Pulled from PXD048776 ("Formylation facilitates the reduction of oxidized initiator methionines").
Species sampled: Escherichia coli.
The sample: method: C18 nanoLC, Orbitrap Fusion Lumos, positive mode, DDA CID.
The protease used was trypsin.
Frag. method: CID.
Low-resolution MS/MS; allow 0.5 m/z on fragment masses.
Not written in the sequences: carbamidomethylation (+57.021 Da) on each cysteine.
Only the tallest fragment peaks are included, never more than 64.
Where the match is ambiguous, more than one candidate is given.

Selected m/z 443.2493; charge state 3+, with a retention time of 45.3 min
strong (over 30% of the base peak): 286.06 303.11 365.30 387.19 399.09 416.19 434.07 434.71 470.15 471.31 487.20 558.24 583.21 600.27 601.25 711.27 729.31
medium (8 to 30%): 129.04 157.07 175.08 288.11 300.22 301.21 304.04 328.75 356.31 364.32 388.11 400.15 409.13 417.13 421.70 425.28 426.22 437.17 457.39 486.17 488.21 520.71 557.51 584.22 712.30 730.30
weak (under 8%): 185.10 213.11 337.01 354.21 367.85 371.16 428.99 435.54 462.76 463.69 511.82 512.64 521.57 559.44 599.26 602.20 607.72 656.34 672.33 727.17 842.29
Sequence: KENNLGADVVLR
Confidence: high, 99%
Competing matches: none
PTMs: none
Theoretical neutral mass: 1326.7256 Da
Mass error: +0.4 ppm
Explained intensity: 42%
Backbone bonds with an ion: 8 of 11
Neutral mass: 1326.726 Da
Annotated peaks: {"y_1-H2O": 157.07, "y_1": 175.08, "y_2": 288.11, "b_5(2+)": 300.22, "b_6(2+)": 328.75, "y_7-H2O(2+)": 356.31, "b_7(2+)": 364.32, "y_7(2+)": 365.30, "y_3": 387.19, "y_3 13C": 388.11, "y_8(2+) or b_8(2+)": 421.70, "parent-H2O(3+)": 437.17, "b_9(2+)": 471.31, "b_4 or y_4": 486.17, "b_10-H2O(2+)": 511.82, "b_10(2+)": 520.71, "b_5": 599.26, "y_11(2+)": 600.27, "y_5": 601.25, "y_5 13C": 602.20, "b_6": 656.34, "y_6": 672.33, "b_7": 727.17, "y_7": 729.31, "y_7 13C": 730.30, "b_8": 842.29}